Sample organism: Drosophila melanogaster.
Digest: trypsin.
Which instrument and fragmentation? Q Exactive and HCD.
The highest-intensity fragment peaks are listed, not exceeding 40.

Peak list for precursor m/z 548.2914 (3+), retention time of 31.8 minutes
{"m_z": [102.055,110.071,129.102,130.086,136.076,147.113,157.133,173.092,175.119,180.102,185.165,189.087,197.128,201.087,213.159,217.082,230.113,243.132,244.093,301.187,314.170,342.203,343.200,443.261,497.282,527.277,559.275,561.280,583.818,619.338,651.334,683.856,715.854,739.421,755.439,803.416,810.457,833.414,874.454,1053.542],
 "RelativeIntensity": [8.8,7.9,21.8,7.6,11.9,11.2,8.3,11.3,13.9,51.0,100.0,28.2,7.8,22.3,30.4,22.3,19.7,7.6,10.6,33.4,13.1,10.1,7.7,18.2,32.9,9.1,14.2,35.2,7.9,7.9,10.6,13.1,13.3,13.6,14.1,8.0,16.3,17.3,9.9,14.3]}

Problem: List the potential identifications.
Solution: VIEAINEANKPM(ox)AAR (0.99)

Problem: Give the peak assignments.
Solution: [(175.119, "y1"), (561.280, "y5"), (803.416, "y7"), (874.454, "y8"), (559.275, "y10++"), (651.334, "y12++"), (715.854, "y13++"), (213.159, "b2"), (342.203, "b3"), (497.282, "y5-CH4SO"), (739.421, "y7-CH4SO"), (810.457, "y8-CH4SO"), (1053.542, "y10-CH4SO"), (527.277, "y10-CH4SO++"), (619.338, "y12-CH4SO++"), (683.856, "y13-CH4SO++"), (185.165, "a2"), (314.170, "IEA internal"), (102.055, "immonium E")]

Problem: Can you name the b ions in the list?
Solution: b2 and b3.